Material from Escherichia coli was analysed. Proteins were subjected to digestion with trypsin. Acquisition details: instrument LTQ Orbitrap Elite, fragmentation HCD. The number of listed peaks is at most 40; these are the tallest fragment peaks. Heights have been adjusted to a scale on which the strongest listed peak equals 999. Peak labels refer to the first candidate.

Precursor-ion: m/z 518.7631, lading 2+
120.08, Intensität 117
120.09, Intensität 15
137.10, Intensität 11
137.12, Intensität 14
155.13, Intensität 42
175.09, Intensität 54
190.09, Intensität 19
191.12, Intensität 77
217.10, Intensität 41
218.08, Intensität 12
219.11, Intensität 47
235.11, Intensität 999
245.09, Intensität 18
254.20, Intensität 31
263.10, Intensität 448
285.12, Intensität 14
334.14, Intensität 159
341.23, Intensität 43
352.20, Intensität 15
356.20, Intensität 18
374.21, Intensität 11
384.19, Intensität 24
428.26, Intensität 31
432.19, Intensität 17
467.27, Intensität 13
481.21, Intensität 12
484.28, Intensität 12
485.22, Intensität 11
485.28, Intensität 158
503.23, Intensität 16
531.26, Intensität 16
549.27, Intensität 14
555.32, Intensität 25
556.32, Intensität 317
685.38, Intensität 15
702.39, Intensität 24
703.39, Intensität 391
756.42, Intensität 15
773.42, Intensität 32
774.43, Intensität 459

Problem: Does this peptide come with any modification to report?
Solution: Yes, specifically a heavy SILAC label on K10.

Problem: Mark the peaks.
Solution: 235.11 [a2] | 774.43 [y8] | 263.10 [b2] | 703.39 [y7] | 556.32 [y6] | 334.14 [b3] | 485.28 [y5] | 120.08 [imm. F] | 191.12 [int(FA-CO)] | 219.11 [int(FA)] | 341.23 [y3] | 155.13 [y1] | 428.26 [y4] | 254.20 [y2] | 245.09 [b2-H2O] | 352.20 [y7++] | 685.38 [y7-H2O] | 756.42 [y8-H2O] | 137.12 [y1-H2O] | 467.27 [y5-H2O] | 481.21 [b4]

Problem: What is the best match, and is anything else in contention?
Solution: DFAFAGSSVK(+8.01) [high, 99%]